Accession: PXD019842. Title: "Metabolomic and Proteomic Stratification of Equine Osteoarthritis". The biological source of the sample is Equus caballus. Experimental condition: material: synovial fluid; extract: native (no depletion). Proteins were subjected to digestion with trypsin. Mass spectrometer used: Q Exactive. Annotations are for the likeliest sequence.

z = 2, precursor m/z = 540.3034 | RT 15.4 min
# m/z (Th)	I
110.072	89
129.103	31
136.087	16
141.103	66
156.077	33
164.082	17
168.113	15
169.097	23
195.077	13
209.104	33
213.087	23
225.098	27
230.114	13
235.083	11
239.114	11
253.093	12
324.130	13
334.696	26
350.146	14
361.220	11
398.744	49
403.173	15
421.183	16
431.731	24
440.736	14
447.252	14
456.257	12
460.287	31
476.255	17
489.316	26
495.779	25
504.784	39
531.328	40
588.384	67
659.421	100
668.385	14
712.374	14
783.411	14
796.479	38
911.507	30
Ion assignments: {"y(4)": 489.316, "y(5)": 588.384, "y(6)": 659.421, "y(7)": 796.479, "y(7) 2+": 398.744, "y(8)": 911.507, "y(8) 2+": 456.257, "y(9) 2+": 504.784, "b(2)": 169.097, "b(4)": 421.183, "y(1)-H2O": 129.103, "y(8)-H2O 2+": 447.252, "y(9)-H2O 2+": 495.779, "b(4)-H2O": 403.173, "a(2)": 141.103, "internal HA": 209.104, "internal PN(+0.98)": 213.087, "internal N(+0.98)H-CO": 225.098, "internal N(+0.98)H": 253.093, "internal N(+0.98)HA": 324.130, "internal PN(+0.98)H": 350.146, "immonium H": 110.072}
Proposed sequence: APN(+0.98)HAVVSRK, very high
Formula: C46H78N16O14
Monoisotopic mass: 1078.5883 Da
Error: +3.6 ppm
Explained intensity: 70%
Observed mass: 1078.592 Da
Residues the ladder does not order: V7-K10